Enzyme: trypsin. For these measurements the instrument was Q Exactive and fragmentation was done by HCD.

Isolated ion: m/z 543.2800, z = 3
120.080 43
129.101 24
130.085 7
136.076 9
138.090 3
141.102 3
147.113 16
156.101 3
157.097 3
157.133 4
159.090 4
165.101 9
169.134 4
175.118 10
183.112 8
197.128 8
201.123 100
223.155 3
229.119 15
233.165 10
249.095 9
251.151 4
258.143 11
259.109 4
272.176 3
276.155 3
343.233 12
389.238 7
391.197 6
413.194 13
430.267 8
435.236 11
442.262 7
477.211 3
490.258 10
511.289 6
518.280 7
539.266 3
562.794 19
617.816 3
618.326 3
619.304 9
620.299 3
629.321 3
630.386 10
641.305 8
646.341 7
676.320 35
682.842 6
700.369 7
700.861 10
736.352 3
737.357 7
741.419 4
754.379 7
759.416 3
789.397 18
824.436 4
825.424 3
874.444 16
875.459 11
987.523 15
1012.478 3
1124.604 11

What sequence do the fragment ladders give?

Neutral mass 1626.818 Da (precursor m/z 543.2800, 3+).

y series read C-terminus first; origin at water plus a proton (19.018):
y1 147.113: +128.095 = K
y2 276.155: +129.042 = E
y3 389.238: +113.083 = L/I
y4 518.280: +129.042 = E
y5 646.341: +128.061 = Q
y6 759.416: +113.075 = L/I
y7 874.444: +115.028 = D
y8 987.523: +113.079 = L/I
Delta (MH+ - last y): 640.30 = a gap, left open

From the N-terminus, the b series, with one proton (1.007) as its origin:
b2 229.119: +228.112 = possibly D + L/I, or E + V, or M + P
b 641.305: +412.186 = a gap, left open
b 754.379: +113.074 = L/I

Result: {228.112}{412.186}LDLQELEK, incomplete where a mass is shown. L = Leu or Ile.

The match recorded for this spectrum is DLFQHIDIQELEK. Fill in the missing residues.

DL accounts for the 228.112 gap (calc. 228.111).
FQH accounts for the 412.186 gap (calc. 412.186).
Calculated mass 1626.825 Da; observed 1626.818 Da.

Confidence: 99%
Annotation:
* 120.080 = F immonium
* 129.101 = y1-H2O
* 130.085 = y1-NH3
* 147.113 = y1
* 201.123 = a2
* 223.155 = int. HI-CO
* 229.119 = b2
* 251.151 = int. HI
* 258.143 = y2-H2O
* 276.155 = y2
* 389.238 = y3
* 413.194 = int. FQH
* 518.280 = y4
* 562.794 = y9^2+
* 617.816 = y10-H2O^2+
* 618.326 = y10-NH3^2+
* 620.299 = b10^2+
* 629.321 = y5-NH3
* 641.305 = b5
* 646.341 = y5
* 700.369 = y11^2+
* 737.357 = b6-NH3
* 741.419 = y6-H2O
* 754.379 = b6
* 759.416 = y6
* 874.444 = y7
* 987.523 = y8
* 1124.604 = y9